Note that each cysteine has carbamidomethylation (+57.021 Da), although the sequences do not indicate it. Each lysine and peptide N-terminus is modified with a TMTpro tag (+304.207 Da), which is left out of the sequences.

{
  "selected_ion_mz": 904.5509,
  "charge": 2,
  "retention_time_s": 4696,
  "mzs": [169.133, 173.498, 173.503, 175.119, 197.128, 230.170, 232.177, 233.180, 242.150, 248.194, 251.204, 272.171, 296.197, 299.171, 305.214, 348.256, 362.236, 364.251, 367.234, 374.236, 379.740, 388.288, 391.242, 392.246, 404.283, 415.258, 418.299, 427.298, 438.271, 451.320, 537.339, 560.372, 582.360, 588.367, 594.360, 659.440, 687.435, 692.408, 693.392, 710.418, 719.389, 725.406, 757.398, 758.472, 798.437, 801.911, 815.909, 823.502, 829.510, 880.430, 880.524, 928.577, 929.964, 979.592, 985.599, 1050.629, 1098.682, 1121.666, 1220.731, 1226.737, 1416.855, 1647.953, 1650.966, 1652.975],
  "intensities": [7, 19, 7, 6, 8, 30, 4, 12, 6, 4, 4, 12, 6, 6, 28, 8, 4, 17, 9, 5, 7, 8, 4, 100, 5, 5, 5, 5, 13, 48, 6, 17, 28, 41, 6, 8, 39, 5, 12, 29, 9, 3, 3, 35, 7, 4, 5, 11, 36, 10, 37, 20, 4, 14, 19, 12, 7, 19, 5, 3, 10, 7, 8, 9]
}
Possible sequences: {"SPVVAAVGIQMK": 0.99}
PTMs: only the fixed ones; Molecular formula: C69[13C]14H144N16[15N]4O21S; Calculated monoisotopic mass: 1807.0887 Da; Bond coverage: 10 of 11; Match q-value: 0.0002; Source protein: Voltage-dependent calcium channel subunit alpha-2/delta-3 (Cacna2d3, Q8CFG5); Location: 806-817; Protein's organism: Rattus norvegicus
Matched peaks: internal PV-CO (169.133) | internal PV (197.128) | internal IQ (242.150) | internal PVV (296.197) | internal GIQ (299.171) | intact tag (305.214) | a(1) (364.251) | internal PVVA (367.234) | b(1) (392.246) | internal PVVAA (438.271) | y(1) (451.320) | internal PVVAAV (537.339) | a(3) (560.372) | y(2) (582.360) | b(3) (588.367) | a(4) (659.440) | b(4) (687.435) | y(3)-H2O (692.408) | y(3)-NH3 (693.392) | y(3) (710.418) | b(5) (758.472) | y(4) (823.502) | b(6) (829.510) | y(5) (880.524) | b(7) (928.577) | y(6) (979.592) | b(8) (985.599) | y(7) (1050.629) | b(9) (1098.682) | y(8) (1121.666) | y(9) (1220.731) | b(10) (1226.737) | y(11) (1416.855)

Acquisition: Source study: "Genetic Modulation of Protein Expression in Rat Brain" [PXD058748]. Material from Rattus norvegicus was analysed. The sample was digested using trypsin. Instrument used: Orbitrap Fusion. Fragmentation used: HCD.